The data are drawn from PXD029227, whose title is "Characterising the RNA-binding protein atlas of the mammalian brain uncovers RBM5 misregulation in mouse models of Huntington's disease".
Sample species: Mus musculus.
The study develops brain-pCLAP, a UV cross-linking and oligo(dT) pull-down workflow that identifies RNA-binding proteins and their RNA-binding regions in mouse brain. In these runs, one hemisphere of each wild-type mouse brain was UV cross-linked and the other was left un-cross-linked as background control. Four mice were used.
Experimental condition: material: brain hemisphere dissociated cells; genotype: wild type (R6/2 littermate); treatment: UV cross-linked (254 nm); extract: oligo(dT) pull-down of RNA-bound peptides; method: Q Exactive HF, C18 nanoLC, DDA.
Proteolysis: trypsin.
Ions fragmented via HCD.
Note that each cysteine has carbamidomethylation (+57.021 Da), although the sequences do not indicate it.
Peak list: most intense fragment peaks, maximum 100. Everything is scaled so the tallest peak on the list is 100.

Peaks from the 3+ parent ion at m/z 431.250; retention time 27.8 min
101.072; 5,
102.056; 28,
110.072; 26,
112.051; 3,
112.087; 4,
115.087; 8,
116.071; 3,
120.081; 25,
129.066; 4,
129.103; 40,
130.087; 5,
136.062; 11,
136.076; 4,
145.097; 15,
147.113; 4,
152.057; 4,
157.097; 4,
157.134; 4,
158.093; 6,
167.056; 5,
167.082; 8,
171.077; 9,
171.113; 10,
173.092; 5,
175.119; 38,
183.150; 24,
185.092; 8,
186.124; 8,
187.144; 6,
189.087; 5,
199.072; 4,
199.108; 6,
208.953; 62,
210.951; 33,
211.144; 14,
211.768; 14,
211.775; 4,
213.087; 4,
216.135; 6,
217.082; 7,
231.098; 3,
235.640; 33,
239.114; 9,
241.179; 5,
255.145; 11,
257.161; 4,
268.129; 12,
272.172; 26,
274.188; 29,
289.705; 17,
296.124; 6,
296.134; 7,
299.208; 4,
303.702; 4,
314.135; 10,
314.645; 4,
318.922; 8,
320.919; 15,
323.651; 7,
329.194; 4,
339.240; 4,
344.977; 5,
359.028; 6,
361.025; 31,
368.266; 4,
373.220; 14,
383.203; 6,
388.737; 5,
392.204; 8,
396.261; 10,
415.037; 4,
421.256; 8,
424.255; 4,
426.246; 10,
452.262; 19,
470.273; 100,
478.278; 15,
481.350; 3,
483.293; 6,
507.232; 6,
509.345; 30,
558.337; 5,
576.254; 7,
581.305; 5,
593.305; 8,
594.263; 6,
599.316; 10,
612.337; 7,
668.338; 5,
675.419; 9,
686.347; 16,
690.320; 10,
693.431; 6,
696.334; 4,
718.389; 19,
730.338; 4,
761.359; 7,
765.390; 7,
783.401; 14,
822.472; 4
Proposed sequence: LGKPIPSEPTPR
Estimated probability: 0.99
PTMs: none
Theoretical neutral mass: 1290.7296 Da
Matched intensity: 39%
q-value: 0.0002
Measured neutral mass: 1290.728 Da
Marked peaks:
102.056	E immonium
112.087	R-NH3 immonium
158.093	y(1)-NH3
171.113	b(2)
175.119	y(1)
235.640	y(4)^2
255.145	y(2)-NH3
272.172	y(2)
296.124	int PSE-H2O
299.208	b(3)
303.702	b(6)^2
314.135	int PSE
339.240	int KPI
368.266	a(4)
373.220	y(3)
392.204	y(7)^2
396.261	b(4)
452.262	y(4)-H2O
470.273	y(4)
481.350	a(5)
509.345	b(5)
581.305	y(5)-H2O
599.316	y(5)
668.338	y(6)-H2O
675.419	b(7)-H2O
686.347	y(6)
693.431	b(7)
765.390	y(7)-H2O
783.401	y(7)
822.472	b(8)